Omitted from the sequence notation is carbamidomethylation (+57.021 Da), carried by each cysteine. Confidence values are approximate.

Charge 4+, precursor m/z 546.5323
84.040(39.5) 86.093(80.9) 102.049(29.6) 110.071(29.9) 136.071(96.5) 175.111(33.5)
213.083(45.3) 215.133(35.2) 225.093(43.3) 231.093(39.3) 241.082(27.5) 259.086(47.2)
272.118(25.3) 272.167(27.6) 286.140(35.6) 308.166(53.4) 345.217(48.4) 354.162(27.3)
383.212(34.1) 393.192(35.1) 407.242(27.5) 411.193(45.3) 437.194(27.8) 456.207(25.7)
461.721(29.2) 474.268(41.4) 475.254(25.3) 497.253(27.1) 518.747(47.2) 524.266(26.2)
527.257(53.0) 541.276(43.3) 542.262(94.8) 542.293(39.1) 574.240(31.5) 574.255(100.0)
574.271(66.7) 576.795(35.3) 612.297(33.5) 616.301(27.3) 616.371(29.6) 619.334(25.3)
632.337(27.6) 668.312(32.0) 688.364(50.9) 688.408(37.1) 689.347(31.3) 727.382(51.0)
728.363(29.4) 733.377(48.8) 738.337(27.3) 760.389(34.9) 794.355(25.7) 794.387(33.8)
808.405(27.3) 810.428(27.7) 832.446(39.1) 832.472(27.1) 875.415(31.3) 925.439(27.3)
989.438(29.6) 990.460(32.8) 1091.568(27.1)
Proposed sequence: LGHVVMGNNAVSPYQQVIEK
Match confidence: fairly high
Runners-up: none found
Mods: none
Chemical formula: C96H155N27O29S
Calculated monoisotopic mass: 2182.1205 Da
Precursor mass error: -9.3 ppm
Intensity explained: 12%
Bond coverage: 6 of 19
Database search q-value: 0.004
Source protein: Eukaryotic translation initiation factor 3 subunit E (EIF3E, P60228)
Residues whose order the peaks leave open: L1-H3, V5-N8, N9-A10, S12-Q15, Q16-K20
Peak assignments: 110.071 H immonium | 308.166 b3 | 407.242 b4 | 497.253 b10++ | 616.371 y5 | 619.334 b6-H2O | 688.364 y12++ | 808.405 b8 | 1091.568 y9

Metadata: This one is from Homo sapiens. Experimental condition: strain: 201B7 induced pluripotent stem cell line (passage 32); material: cell lysate tryptic digest. Cleavage enzyme: trypsin. MS instrument: TripleTOF 5600.